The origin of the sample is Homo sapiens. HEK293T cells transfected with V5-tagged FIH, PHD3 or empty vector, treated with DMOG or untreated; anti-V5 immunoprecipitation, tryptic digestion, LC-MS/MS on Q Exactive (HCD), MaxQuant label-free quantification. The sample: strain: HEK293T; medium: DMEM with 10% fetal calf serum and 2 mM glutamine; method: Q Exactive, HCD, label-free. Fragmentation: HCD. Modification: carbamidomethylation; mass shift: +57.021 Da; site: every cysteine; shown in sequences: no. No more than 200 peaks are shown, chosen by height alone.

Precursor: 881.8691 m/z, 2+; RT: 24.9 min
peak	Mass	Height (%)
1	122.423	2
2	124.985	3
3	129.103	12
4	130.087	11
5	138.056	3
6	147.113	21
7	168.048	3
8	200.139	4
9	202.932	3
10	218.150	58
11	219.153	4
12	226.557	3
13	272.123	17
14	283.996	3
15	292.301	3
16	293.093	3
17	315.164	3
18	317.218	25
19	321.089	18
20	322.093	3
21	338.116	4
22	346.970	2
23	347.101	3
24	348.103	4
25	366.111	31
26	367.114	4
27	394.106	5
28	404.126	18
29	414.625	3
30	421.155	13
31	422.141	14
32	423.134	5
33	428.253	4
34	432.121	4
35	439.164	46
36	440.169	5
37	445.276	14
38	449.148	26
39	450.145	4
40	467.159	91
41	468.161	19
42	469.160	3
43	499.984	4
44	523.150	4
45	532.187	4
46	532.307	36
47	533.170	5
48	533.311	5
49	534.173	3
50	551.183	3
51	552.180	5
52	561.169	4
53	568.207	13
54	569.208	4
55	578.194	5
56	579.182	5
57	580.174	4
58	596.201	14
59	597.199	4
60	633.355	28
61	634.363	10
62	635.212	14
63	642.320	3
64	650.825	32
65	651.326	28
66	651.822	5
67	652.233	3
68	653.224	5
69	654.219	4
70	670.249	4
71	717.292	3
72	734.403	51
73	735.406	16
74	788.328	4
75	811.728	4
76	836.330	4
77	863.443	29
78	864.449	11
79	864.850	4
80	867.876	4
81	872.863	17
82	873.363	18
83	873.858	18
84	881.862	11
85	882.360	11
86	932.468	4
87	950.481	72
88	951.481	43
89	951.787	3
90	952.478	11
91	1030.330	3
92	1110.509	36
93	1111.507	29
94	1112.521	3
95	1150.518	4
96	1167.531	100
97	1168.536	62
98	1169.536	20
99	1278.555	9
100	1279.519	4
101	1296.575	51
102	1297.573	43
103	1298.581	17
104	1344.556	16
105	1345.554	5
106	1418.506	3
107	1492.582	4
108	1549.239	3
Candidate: [+42.0106]-CTYEGCSETTSQVAK, 70% or [+42.0106]-CYTEGCSETTSQVAK, 30%
Peaks accounted for (best match): 1167.531 = y11; 467.159 = b3; 950.481 = y9; 1168.536 = y11 iso1; 218.150 = y2; 734.403 = y7; 1296.575 = y12; 439.164 = a3; 951.481 = y9 iso1; 1297.573 = y12 iso1; 1110.509 = y10; 532.307 = y5; 863.443 = y8; 1111.507 = y10 iso1; 633.355 = y6; 449.148 = b3-18; 317.218 = y3; 147.113 = y1; 1169.536 = y11 iso2; 468.161 = b3 iso1; 873.363 = p-18^2+ iso1; 873.858 = p-18^2+ iso2; 1298.581 = y12 iso2; 872.863 = p-18^2+; 735.406 = y7 iso1; 596.201 = b4; 445.276 = y4; 635.212 = b5-18; 568.207 = a4; 129.103 = y1-18; 864.449 = y8 iso1; 130.087 = y1-17; 881.862 = p^2+; 952.478 = y9 iso2; 882.360 = p^2+ iso1; 634.363 = y6 iso1; 1278.555 = y12-18; 533.311 = y5 iso1; 578.194 = b4-18; 653.224 = b5; 440.169 = a3 iso1; 597.199 = b4 iso1; 200.139 = y2-18; 219.153 = y2 iso1; 569.208 = a4 iso1; 428.253 = y4-17; 932.468 = y9-18; 469.160 = b3 iso2; 347.101 = int. EGC; 315.164 = int. SQV